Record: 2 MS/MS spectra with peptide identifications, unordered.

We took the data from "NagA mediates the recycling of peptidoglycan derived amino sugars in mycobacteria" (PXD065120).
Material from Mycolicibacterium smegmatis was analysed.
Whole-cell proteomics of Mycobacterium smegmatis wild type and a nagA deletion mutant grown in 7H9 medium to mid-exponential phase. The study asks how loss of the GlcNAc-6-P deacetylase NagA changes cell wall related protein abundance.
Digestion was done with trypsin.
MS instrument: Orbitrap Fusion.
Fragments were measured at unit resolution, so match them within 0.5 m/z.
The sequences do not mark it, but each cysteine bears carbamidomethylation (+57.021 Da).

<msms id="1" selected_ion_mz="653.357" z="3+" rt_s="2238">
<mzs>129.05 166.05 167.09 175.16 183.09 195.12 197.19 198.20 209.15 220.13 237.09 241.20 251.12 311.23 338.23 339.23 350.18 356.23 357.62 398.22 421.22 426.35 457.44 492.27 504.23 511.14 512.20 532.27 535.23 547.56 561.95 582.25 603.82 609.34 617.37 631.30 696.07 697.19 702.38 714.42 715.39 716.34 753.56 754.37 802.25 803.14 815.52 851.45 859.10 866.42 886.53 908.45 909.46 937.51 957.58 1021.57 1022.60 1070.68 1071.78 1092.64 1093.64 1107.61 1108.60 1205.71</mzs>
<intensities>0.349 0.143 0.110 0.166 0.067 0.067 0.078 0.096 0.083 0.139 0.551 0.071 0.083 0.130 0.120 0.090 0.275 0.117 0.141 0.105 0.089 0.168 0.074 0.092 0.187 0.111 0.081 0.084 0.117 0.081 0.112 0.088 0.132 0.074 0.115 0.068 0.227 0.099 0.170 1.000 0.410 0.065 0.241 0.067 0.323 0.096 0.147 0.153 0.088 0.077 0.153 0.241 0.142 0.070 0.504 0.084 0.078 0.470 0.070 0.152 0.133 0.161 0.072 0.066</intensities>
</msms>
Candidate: KLNPN(deam)GGAIALGHPLGGSGAR, very likely, 90%
Chemical formula: C84H140N28O26 | Backbone bonds with an ion: 13 of 20 | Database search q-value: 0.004 | Protein's organism: Mycolicibacterium smegmatis | Precursor neutral mass: 1957.049 Da | Order not shown by the fragments: K1-L2, G6-A8, G16-A20
Annotated peaks: 175.16: y1; 504.23: y6; 617.37: y7; 714.42: y8; 851.45: y9; 908.45: y10; 1021.57: y11; 1092.64: y12; 1205.71: y13; 603.82: y13^2; 696.07: y16^2; 753.56: y17^2; 802.25: y18^2; 535.23: y18^3; 859.10: y19^2; 356.23: b3; 866.42: b9; 937.51: b10; 1107.61: b12; 338.23: b3-18; 426.35: y9^2 or y14^3; 715.39: y8 M+1; 909.46: y10 M+1; 1093.64: y12 M+1; 1108.60: b12 M+1

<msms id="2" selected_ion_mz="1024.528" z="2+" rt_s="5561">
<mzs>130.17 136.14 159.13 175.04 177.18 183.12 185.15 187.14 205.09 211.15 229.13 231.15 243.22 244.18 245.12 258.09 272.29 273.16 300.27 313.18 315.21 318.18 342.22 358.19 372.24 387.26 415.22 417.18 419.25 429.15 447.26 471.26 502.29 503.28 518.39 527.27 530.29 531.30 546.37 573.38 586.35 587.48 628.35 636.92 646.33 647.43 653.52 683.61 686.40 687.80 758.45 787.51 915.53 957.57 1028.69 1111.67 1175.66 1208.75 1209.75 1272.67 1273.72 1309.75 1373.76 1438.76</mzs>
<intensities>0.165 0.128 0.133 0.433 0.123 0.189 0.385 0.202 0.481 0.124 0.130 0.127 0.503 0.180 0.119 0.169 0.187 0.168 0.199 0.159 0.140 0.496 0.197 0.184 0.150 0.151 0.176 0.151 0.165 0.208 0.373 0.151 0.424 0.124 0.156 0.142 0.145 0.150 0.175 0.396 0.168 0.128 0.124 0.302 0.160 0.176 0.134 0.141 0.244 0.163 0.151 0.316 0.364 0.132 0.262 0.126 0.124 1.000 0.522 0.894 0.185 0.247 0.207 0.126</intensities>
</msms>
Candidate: GFLEVETPM(ox)LQTLAGGAAAR, near certain, 99%
Chemical formula: C89H146N24O29S | Backbone bonds with an ion: 14 of 19 | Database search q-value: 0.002 | Precursor neutral mass: 2047.041 Da | Order not shown by the fragments: G1-F2, G15-A19
Annotated peaks: 175.04: y1; 502.29: y6; 573.38: y7; 686.40: y8; 787.51: y9; 915.53: y10; 1028.69: y11; 1175.66: y12; 1272.67: y13; 636.92: y13^2; 1373.76: y14; 205.09: b2; 318.18: b3; 447.26: b4; 546.37: b5; 229.13: y2-17; 187.14: b2-18; 429.15: b4-18; 758.45: b7-18; 177.18: a2; 419.25: a4; 518.39: a5; 647.43: a6; 300.27: b3-18 or y3-17; 503.28: y6 M+1; 1273.72: y13 M+1